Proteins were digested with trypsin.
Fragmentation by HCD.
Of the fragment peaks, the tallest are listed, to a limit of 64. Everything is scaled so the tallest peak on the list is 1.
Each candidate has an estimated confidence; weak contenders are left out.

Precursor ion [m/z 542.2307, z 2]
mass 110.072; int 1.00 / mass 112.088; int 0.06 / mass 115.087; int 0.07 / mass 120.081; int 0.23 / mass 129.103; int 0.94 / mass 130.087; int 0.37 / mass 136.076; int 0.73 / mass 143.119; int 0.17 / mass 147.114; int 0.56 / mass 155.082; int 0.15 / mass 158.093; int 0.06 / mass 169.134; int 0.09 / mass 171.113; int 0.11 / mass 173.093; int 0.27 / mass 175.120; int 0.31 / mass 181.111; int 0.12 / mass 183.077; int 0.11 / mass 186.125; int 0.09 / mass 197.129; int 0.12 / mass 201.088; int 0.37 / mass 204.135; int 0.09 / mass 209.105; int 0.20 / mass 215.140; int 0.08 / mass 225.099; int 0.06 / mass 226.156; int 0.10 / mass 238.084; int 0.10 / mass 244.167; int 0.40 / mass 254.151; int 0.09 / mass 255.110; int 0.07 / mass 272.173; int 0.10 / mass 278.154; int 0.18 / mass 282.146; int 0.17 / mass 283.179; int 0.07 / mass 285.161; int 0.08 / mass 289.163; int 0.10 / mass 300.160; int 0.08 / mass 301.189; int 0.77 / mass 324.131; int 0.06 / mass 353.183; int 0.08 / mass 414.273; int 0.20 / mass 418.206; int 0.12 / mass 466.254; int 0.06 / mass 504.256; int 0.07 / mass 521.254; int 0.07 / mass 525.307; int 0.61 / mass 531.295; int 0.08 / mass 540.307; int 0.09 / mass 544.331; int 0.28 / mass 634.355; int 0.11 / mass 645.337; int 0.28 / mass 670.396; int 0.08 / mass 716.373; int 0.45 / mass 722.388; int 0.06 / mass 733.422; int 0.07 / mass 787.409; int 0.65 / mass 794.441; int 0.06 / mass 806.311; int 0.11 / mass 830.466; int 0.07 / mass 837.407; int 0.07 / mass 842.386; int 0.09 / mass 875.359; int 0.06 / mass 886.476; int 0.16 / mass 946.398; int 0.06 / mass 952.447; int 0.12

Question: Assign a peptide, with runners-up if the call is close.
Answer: HADFYGDMK (confidence 99%)

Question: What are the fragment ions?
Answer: {"H immonium": 110.072, "F immonium": 120.081, "y1-H2O+": 129.103, "y1-NH3+": 130.087, "Y immonium": 136.076, "y1+": 147.114, "a2+": 181.111, "b2+": 209.105, "y2+": 278.154, "b3+": 324.131, "b7+": 806.311, "y7+": 875.359, "y8+": 946.398}